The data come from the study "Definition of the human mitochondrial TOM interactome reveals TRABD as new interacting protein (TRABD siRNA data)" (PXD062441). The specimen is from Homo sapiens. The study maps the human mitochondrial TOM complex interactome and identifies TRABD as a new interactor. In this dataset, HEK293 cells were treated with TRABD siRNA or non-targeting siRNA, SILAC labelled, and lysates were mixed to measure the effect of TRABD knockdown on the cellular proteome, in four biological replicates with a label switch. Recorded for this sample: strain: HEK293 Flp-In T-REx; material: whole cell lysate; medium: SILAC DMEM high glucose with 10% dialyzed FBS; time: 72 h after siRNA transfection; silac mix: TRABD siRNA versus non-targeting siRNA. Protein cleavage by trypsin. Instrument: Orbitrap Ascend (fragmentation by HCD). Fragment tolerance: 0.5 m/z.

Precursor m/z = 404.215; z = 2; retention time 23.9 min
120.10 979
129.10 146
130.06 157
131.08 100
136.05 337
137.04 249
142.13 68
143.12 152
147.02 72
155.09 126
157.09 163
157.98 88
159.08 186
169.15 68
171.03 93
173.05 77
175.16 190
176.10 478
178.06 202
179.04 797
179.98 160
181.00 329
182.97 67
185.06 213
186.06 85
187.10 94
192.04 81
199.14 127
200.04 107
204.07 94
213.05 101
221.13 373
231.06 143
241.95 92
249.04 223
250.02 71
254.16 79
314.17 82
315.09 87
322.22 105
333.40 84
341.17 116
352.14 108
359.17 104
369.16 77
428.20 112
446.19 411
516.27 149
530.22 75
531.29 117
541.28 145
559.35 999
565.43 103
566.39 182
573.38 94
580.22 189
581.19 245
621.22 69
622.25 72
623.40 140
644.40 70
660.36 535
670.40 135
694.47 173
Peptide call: FTLSSSR(+10.01)
Estimated confidence: high
PTMs: a heavy SILAC label on R7
Molecular formula: C28[13C]6H56N6[15N]4O12
Calculated monoisotopic mass: 806.4162 Da
Matched intensity: 29%
Protein match: WD repeat-containing protein 75 (WDR75, Q8IWA0)
Residues: 191-197
Species: Homo sapiens
Neutral mass: 806.415 Da
Residues the ladder does not order: none
Fragment assignments:
m/z 185.06: y1
m/z 221.13: a2
m/z 231.06: b2-H2O
m/z 249.04: b2
m/z 254.16: y2-H2O
m/z 341.17: y3-H2O
m/z 359.17: y3
m/z 428.20: y4-H2O
m/z 446.19: y4
m/z 541.28: y5-H2O
m/z 559.35: y5
m/z 660.36: y6